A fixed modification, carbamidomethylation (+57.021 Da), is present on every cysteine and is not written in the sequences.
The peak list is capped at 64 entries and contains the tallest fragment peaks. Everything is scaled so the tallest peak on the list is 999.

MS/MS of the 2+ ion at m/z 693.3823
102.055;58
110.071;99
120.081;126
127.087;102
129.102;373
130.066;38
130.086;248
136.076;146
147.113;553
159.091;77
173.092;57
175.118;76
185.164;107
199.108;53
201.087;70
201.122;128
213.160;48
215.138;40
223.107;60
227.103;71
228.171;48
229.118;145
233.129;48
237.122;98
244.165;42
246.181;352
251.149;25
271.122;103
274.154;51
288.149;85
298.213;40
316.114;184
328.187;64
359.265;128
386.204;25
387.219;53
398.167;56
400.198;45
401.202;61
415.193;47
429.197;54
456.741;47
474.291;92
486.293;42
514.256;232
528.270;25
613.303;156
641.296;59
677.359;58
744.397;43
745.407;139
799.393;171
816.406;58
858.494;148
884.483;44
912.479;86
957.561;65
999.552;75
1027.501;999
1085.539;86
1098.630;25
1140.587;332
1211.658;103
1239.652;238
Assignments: 147.113 [y1 +K], 246.181 [y2 +V], 359.265 [y3 +I], 474.291 [y4 +D], 999.552 [y8], 1098.630 [y9 +V], 288.149 [b2 +MR], 387.219 [b3 +V], 799.393 [b6 +PEW], 400.198 [b6²⁺], 912.479 [b7 +I], 456.741 [b7²⁺], 1027.501 [b8 +D], 514.256 [b8²⁺], 1140.587 [b9 +I], 1239.652 [b10 +V], 129.102 [y1-H2O], 130.086 [y1-NH3], 228.171 [y2-H2O], 884.483 [y7-H2O], 271.122 [b2-NH3], 1211.658 [a10], 185.164 [int IV-CO], 199.108 [int PE-CO], 201.122 [int ID-CO], 213.160 [int IV], 227.103 [int PE], 229.118 [int ID], 328.187 [int DIV], 641.296 [int PEWID], 102.055 [immonium E], 159.091 [immonium W]
Plausible peptides:
1. MRVPEWIDIVK - firm, 99%
Modified residues: none
Precursor mass error: -2.6 ppm
Explained intensity: 69%
Bonds covered: 7 of 10
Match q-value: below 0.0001
Protein: 40S ribosomal protein S19a (100113728, A0A7M7G3M2)
Protein's organism: Nasonia vitripennis
Observed mass: 1384.750 Da
Order taken from the database: M1-R2, P4-W6
Probably mixed in: AEDLVLGDVVEVK, 2+, precursor 693.38. Ions: 201.087 [b2], 316.114 [b3], 429.197 [b4], 528.270 [b5], 745.407 [y7], 858.494 [y8], 957.561 [y9]

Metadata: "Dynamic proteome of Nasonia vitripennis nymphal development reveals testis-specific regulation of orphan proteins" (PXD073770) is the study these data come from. Sampled organism(s): Nasonia vitripennis. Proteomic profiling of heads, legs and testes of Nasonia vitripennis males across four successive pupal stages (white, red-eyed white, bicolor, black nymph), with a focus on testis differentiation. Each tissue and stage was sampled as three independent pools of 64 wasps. The protein sample was treated with trypsin for digestion. For these measurements the instrument was Q Exactive HF.